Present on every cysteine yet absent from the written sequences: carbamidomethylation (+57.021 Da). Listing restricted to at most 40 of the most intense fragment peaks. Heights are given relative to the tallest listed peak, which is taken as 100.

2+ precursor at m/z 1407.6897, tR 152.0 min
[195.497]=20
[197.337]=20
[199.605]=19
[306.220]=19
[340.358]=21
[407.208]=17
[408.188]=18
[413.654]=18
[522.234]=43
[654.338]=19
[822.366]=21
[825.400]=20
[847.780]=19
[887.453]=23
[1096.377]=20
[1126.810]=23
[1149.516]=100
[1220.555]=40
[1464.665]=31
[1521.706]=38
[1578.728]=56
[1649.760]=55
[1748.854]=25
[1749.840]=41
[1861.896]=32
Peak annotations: 407.208 y3 +MTR, 522.234 y4 +D, 1149.516 y11, 1220.555 y12 +A, 1464.665 y14 +ML, 1521.706 y15 +G, 1578.728 y16 +G, 1649.760 y17 +A, 825.400 y17^2, 1748.854 y18 +V, 1861.896 y19 +L, 822.366 b7-18
Top hit: YAETLFDILVAGGMLAPGGTLSDDMTR
Probability: 0.90
Mods: none; Formula: C123H196N30O41S2; Precursor error: +1.2 ppm; Explained intensity: 63%; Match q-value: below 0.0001

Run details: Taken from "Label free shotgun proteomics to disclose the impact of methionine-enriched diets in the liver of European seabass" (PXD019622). Taxonomy: Dicentrarchus labrax. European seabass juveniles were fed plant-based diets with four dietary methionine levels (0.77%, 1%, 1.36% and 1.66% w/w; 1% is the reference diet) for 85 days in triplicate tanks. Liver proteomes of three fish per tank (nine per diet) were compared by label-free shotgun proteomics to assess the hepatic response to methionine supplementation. Conditions of this sample: material: liver; time: 85 days of feeding. Protease used: trypsin. Run on Q Exactive.